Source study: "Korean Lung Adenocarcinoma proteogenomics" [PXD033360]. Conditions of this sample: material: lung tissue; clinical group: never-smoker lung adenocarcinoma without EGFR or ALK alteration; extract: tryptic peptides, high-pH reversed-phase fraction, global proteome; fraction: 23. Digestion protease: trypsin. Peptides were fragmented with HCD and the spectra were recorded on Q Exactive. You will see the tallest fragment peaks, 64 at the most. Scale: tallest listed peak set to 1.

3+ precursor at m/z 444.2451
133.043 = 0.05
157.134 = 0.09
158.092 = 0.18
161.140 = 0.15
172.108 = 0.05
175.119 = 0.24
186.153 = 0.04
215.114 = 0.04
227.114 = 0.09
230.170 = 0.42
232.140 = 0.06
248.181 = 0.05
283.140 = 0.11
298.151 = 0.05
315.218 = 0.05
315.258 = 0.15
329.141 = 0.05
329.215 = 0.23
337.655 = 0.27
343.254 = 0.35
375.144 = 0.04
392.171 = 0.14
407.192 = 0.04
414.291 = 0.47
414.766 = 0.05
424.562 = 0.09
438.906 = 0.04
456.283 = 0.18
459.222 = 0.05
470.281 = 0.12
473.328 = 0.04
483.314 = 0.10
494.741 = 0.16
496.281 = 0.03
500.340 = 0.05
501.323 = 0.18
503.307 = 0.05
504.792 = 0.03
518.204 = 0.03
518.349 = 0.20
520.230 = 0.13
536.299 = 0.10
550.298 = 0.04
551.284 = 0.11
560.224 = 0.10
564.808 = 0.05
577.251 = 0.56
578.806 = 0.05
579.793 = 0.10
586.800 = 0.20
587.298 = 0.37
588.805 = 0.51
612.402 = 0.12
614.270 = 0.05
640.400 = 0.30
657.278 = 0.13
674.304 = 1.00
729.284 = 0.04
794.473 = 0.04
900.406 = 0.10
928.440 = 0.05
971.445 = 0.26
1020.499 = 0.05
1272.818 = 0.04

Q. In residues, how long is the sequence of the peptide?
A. Length: 10 residues.

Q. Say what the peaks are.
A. [(175.119, "y1"), (232.140, "y2"), (392.171, "y3"), (520.230, "y4"), (577.251, "y5"), (674.304, "y6"), (337.655, "y6++"), (459.222, "y8++"), (494.741, "y9++"), (343.254, "b1"), (414.291, "b2"), (501.323, "b3"), (329.215, "b4++"), (470.281, "b7++"), (550.298, "b8++"), (578.806, "b9++"), (158.092, "y1-NH3"), (215.114, "y2-NH3"), (375.144, "y3-NH3"), (560.224, "y5-NH3"), (657.278, "y6-NH3"), (329.141, "y6-NH3++"), (407.192, "y7-NH3++"), (900.406, "y8-NH3"), (971.445, "y9-NH3"), (483.314, "b3-H2O"), (640.400, "b4-NH3"), (794.473, "b6-NH3"), (315.258, "a1"), (473.328, "a3"), (283.140, "int(PGQ)"), (133.043, "Imm-C(cam)"), (230.170, "tag ion")]

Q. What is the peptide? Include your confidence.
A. (+229.16)-IASRPGQC(+57.02)GR [99%]

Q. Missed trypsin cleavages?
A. None were missed.

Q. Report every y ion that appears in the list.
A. y1, y2, y3, y4, y5, y6, y8 and y9.

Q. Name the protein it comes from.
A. Small ribosomal subunit protein eS8 (RPS8, P62241), residues 175 to 184.